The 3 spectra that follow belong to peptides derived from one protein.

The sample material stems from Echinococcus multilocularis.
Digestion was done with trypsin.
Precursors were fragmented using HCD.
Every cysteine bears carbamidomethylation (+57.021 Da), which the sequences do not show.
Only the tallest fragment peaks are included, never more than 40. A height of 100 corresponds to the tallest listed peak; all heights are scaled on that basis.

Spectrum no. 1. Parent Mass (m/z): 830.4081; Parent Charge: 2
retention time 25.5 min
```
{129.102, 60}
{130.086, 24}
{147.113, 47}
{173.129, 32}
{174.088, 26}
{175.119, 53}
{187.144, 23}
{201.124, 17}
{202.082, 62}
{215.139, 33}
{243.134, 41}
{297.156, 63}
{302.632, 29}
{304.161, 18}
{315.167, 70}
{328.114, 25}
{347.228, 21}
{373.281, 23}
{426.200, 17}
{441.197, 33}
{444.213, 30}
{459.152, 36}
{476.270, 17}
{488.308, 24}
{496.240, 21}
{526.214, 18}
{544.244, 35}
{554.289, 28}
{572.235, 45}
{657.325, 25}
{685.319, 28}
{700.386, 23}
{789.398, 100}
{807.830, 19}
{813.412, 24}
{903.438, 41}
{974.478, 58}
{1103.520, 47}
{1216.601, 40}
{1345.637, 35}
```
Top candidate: NSIELEANPSEETVK [high, 99%]
What each peak is: y7 789.40, b3 315.17, b3-H2O 297.16, b2 202.08, y1-H2O 129.10, y9 974.48, y10 1103.52, y1 147.11, IE internal 243.13, y8 903.44, y11 1216.60, y12 1345.64, IE-CO internal 215.14, SI-CO internal 173.13, b4 444.21, a2 174.09, y1-NH3 130.09, y3 347.23, y4 476.27, b4-H2O 426.20, SI internal 201.12

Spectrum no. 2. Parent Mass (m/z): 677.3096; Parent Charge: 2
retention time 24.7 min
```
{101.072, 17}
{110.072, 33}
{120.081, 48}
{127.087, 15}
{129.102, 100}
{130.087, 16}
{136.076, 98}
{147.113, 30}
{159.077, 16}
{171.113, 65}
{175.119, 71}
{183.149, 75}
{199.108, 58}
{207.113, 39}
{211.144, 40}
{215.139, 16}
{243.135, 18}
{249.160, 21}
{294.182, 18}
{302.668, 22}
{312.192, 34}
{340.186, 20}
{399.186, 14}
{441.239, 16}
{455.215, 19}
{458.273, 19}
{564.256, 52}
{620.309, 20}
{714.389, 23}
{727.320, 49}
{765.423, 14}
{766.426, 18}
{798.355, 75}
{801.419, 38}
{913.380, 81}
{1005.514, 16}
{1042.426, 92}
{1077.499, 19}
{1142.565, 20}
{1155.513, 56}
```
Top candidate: TPLEDAYGNSMR [high, 99%]
What each peak is: imm Y 136.08, y9 1042.43, y8 913.38, PL-CO internal 183.15, y7 798.36, y1 175.12, a2 171.11, b2 199.11, y10 1155.51, y5 564.26, y6 727.32, PL internal 211.14, b3 312.19, PLE internal 340.19, PLED internal 455.22, b3-H2O 294.18, LE internal 243.14, LE-CO internal 215.14, b4 441.24
Looks chimeric with: AYDGFSGQAPSVR (2+, m/z 677.82): y4 458.27, y7 714.39, y8 801.42, y10 1005.51

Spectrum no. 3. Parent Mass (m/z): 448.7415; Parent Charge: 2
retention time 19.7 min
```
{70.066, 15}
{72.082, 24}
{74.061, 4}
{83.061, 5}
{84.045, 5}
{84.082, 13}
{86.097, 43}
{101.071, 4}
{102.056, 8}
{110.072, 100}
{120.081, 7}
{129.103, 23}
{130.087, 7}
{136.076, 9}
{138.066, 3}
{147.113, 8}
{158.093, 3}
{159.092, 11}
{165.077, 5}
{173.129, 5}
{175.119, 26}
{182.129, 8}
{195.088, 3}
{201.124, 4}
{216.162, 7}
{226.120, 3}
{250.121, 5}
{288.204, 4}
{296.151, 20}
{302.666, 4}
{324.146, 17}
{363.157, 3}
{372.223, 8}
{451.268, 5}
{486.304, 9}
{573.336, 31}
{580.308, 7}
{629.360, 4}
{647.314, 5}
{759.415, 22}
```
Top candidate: HWSPTLR [high, 99%]
What each peak is: imm H 110.07, imm L/I 86.10, y5 573.34, y1 175.12, y6 759.42, a2 296.15, b2 324.15, imm P 70.07, imm W 159.09, y4 486.30, y3-NH3 372.22, imm T 74.06, y2 288.20, y1-NH3 158.09

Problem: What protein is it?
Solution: Expressed conserved protein (EmuJ_000696700, A0A068Y889).

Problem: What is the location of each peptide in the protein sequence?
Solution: TPLEDAYGNSMR (13-24), HWSPTLR (216-222), NSIELEANPSEETVK (375-389).

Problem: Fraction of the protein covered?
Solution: Coverage 7% (34/497 residues).